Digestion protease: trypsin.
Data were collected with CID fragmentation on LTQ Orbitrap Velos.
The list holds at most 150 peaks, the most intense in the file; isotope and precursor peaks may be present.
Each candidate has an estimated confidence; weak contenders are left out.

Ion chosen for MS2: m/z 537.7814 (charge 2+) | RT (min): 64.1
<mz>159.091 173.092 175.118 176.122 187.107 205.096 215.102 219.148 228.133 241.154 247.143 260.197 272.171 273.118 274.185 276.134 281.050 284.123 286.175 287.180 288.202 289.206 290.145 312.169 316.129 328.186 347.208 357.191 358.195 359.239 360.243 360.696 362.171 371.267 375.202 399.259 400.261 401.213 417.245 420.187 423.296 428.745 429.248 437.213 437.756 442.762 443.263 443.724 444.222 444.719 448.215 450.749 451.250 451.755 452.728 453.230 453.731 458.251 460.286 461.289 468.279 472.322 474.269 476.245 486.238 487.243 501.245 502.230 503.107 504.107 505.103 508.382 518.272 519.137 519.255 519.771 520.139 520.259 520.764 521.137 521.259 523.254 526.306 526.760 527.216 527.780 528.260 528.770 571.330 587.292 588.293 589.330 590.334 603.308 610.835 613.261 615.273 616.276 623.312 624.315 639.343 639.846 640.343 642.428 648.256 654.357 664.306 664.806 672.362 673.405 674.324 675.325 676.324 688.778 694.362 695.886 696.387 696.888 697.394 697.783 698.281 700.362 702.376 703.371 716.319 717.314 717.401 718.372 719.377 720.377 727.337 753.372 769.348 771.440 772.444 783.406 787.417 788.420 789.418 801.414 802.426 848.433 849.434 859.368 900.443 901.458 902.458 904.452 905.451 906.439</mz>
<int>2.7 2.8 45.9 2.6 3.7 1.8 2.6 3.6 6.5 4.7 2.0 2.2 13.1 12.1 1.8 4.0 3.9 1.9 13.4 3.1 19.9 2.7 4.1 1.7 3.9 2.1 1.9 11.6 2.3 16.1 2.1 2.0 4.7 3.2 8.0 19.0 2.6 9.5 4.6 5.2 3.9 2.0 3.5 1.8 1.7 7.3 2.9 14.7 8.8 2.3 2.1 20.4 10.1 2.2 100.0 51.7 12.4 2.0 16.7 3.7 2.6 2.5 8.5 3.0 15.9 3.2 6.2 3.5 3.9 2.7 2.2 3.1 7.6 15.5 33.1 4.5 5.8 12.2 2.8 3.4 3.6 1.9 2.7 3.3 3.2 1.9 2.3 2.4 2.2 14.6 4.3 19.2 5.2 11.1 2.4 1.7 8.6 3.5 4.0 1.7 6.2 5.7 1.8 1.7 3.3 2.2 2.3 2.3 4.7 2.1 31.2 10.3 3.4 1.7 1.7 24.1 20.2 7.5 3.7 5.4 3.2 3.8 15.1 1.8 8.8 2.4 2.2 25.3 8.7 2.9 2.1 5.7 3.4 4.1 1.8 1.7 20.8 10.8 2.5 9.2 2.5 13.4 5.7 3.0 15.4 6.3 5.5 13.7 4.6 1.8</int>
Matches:
* GLWEETAIR: 99%
Theoretical neutral mass: 1073.5506 Da; Explained intensity: 43%; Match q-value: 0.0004; Measured neutral mass: 1073.548 Da; Stretches of unproven order: G1-L2
Interpreted peaks:
Imm-W	159.091
int TA	173.092
y1	175.118
y1 iso1	176.122
int TAI	286.175
int TAI iso1	287.180
y2	288.202
y2 iso1	289.206
int WE	316.129
b3	357.191
b3 iso1	358.195
y3	359.239
y3 iso1	360.243
y7-H2O^2+	443.724
y7-H2O^2+ iso1	444.222
y7-H2O^2+ iso2	444.719
y7^2+	452.728
y7^2+ iso1	453.230
y7^2+ iso2	453.731
y4	460.286
y4 iso1	461.289
b4	486.238
b4 iso1	487.243
precursor-H2O^2+	528.770
y5	589.330
y5 iso1	590.334
b5	615.273
b5 iso1	616.276
y6-H2O	700.362
b6	716.319
y6	718.372
y6 iso1	719.377
y6 iso2	720.377
b7-H2O	769.348
b8	900.443
y7	904.452
y7 iso1	905.451